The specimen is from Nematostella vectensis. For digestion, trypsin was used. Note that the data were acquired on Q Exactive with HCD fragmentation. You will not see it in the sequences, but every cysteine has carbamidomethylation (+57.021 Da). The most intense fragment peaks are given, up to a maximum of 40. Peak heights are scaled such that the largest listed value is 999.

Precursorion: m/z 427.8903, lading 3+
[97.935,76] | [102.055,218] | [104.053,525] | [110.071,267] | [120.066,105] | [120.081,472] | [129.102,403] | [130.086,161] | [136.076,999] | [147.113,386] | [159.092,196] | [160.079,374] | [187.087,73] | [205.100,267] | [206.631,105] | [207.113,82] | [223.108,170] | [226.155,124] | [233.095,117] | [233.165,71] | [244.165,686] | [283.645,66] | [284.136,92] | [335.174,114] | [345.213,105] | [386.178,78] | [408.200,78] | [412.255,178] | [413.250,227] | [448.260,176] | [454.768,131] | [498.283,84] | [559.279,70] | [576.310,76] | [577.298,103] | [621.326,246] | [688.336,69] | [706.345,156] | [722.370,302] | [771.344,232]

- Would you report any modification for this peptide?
  No modifications to list.

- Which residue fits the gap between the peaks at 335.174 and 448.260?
  The step is 113.086; leucine or isoleucine (L/I) has residue mass 113.084 and matches it.

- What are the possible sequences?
  KVNAYEELGMK - confident, 99%

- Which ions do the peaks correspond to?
  y1 +K = 147.11, y3 +GM = 335.17, y4 +L = 448.26, y5 +E = 577.30, y6 +E = 706.35, b4 = 413.25, b5 +Y = 576.31, y1-H2O = 129.10, y1-NH3 = 130.09, b5-NH3 = 559.28, b6-NH3 = 688.34, immonium E = 102.06, immonium M = 104.05, immonium Y = 136.08